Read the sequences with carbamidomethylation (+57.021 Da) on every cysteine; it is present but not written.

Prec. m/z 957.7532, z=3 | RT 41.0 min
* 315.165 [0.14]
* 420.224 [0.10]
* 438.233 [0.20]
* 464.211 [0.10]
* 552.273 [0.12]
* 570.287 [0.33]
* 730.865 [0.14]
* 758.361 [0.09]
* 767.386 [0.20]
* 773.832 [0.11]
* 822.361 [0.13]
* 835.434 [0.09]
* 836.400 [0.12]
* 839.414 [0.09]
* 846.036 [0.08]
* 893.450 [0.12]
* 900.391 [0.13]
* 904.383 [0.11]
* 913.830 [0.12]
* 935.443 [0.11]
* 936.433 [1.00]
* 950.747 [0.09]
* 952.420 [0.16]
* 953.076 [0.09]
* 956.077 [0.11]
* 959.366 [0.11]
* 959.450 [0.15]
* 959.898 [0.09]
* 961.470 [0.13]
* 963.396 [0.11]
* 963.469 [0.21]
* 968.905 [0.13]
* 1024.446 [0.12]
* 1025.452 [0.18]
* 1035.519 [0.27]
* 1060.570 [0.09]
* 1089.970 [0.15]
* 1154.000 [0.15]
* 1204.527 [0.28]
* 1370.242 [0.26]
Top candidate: TAYQTQELENFYM(+15.99)ENPHPTEEQR (90%)
Monoisotopic mass: 2870.2454 Da | Precursor error: -2.6 ppm | Bond coverage: 9 of 22 | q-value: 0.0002 | Neutral mass: 2870.238 Da
Peak assignments:
y19 2+ 1204.527
y16 2+ 1025.452
y18 2+ 1154.000
y17 2+ 1089.970
y21 3+ 900.391
b7 822.361
y15 2+ 968.905
b8 935.443
y12 2+ 773.832
y14 2+ 904.383
b4 464.211
y15-H2O 2+ 959.898
y20 3+ 846.036

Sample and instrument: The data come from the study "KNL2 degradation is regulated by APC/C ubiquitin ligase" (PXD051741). The analysed material came from Arabidopsis thaliana. Recorded for this sample: extract: IgG bead affinity purification, in-gel tryptic digest. Digested with trypsin. Analysis was carried out on maXis.